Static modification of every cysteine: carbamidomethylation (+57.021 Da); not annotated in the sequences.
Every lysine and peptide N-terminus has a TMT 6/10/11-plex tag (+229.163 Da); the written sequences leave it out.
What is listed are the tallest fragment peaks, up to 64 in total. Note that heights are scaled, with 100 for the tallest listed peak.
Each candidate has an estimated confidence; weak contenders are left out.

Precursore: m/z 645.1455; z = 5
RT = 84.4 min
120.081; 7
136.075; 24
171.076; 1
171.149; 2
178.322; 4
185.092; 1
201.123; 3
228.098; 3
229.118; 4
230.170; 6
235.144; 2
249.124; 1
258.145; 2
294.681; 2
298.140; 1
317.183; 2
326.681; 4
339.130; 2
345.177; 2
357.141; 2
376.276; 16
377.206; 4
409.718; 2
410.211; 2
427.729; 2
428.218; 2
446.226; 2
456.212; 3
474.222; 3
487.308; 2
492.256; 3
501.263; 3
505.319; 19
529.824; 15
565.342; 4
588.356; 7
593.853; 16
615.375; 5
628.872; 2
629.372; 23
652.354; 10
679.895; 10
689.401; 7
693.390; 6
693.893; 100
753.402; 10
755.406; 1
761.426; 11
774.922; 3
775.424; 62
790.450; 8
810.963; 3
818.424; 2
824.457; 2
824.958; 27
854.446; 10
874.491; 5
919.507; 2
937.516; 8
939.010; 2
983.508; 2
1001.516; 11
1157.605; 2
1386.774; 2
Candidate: IKWGDAGAEYVVESTGVFTTM[Oxidation]EK (99%)
Intensity explained: 84%
Measured neutral mass: 3220.691 Da
Residues whose order the peaks leave open: I1-D5, S14-T15, G16-V17
Ion assignments:
120.08 immonium F
136.08 immonium Y
201.12 internal VE-CO
229.12 internal VE
230.17 intact tag
249.12 internal FT
258.15 internal TGV
294.68 y3-CH4SO++
326.68 y3++
345.18 internal STGV
376.28 y1
377.21 y4++
427.73 y5++
487.31 y2-H2O
492.26 y6-H2O++
501.26 y6++
505.32 y2
529.82 b5++
565.34 b6++
588.36 y3-CH4SO
593.85 b7++
629.37 b8++
652.35 y3
689.40 y4-CH4SO
693.89 b9++
753.40 y4
775.42 b10++
790.45 y5-CH4SO
824.96 b11++
854.45 y5
874.49 b12++
937.52 y6-CH4SO
939.01 b13++
983.51 y6-H2O
1001.52 y6
1157.61 y8
1386.77 b9

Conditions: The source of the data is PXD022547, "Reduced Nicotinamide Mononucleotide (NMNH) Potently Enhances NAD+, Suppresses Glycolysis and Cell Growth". The analysed material came from Homo sapiens. Experimental condition: material: cultured cells. Proteins were subjected to digestion with trypsin. Peptides were fragmented with HCD and the spectra were recorded on Orbitrap Fusion Lumos.